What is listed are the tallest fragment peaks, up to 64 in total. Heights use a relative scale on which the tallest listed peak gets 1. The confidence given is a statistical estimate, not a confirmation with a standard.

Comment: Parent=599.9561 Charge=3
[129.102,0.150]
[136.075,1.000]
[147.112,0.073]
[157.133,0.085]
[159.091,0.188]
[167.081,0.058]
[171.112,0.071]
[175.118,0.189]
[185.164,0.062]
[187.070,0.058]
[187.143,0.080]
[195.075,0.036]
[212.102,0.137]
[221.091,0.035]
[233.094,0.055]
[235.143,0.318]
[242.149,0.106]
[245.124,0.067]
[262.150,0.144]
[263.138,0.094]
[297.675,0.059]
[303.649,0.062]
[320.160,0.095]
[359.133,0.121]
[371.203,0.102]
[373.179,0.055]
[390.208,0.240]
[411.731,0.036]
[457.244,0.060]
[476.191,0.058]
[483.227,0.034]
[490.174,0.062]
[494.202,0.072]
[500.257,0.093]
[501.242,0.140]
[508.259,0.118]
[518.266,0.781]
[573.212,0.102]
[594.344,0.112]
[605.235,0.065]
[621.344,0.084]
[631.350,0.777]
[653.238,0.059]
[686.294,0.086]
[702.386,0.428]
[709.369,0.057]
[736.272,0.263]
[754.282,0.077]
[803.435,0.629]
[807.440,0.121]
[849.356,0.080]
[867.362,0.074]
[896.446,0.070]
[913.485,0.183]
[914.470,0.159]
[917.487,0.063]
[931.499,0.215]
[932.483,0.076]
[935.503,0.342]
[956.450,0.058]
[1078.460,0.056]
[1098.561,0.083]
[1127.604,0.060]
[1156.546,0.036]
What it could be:
1) YN[+0.9840]GWMTIQTAIQQSR | 95%
Modifications: deamidation on N2 | Explained intensity: 67% | Bonds covered: 10 of 14 | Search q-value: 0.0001 | Organism: Streptococcus mutans | Precursor neutral mass: 1796.846 Da | Order taken from the database: Y1-M5
Peak labels: Imm-Y at 136.075; Imm-W at 159.091; y1 at 175.118; int(MT) at 233.094; int(IQ) at 242.149; y2-NH3 at 245.124; y2 at 262.150; int(N[+0.9840]GW) at 359.133; y3-NH3 at 373.179; y3 at 390.208; y8-H2O²⁺ at 457.244; int(GWMT) at 476.191; int(N[+0.9840]GWM) at 490.174; y4-H2O at 500.257; y4-NH3 at 501.242; y4 at 518.266; y5 at 631.350; b5 at 653.238; y6 at 702.386; b6-H2O at 736.272; b6 at 754.282; y7 at 803.435; b7-H2O at 849.356; b7 at 867.362; y8-H2O at 913.485; y8-NH3 at 914.470; y8 at 931.499; b9-H2O at 1078.460; y10-H2O at 1127.604

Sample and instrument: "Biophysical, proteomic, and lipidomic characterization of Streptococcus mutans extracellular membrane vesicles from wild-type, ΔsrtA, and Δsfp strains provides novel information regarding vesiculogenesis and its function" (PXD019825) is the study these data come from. Sample from Streptococcus mutans serotype C. Experimental condition: material: cytoplasmic membrane; medium: Terleckyj defined medium; genotype: srtA deletion. enzyme=trypsin. Instrument = Q Exactive HF.